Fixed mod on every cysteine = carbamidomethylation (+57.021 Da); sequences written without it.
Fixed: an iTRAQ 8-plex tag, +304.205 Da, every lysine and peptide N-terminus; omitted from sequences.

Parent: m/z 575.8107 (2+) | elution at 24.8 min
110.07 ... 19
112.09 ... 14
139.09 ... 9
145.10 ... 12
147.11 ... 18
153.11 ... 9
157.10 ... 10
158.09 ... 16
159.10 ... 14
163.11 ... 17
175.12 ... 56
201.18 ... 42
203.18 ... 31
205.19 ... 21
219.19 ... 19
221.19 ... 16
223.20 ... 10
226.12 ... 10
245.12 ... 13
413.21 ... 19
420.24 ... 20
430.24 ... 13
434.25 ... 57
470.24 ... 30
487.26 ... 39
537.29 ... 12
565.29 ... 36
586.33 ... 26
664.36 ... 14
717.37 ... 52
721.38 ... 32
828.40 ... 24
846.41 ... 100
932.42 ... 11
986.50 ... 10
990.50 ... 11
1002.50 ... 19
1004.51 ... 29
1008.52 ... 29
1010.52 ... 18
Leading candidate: EMVGPASR, probability 99%
PTMs: only the fixed ones | Chemical formula: C41[13C]7H83N14[15N]O15S | Theoretical neutral mass: 1149.6119 Da | Mass error: -4.4 ppm | Bonds covered: 5 of 7
Assigned peaks: 112.09 -> Imm-R-NH3; 157.10 -> int VG; 158.09 -> y1-NH3; 175.12 -> y1; 226.12 -> int GPA; 245.12 -> y2-NH3; 413.21 -> y4-NH3; 430.24 -> y4; 434.25 -> b1; 470.24 -> y5-NH3; 487.26 -> y5; 537.29 -> a2; 565.29 -> b2; 586.33 -> y6; 664.36 -> b3; 717.37 -> y7; 721.38 -> b4

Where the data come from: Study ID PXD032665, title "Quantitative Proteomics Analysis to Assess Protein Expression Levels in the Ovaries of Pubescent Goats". The sample material stems from Capra hircus. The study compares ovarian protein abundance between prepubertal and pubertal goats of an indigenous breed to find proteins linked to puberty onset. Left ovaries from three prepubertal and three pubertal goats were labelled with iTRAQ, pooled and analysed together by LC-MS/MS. Recorded for this sample: strain: Anhui white goat; material: ovary; itraq mix: prepubertal and pubertal ovaries. enzyme=trypsin. The instrument in this experiment was Q Exactive HF.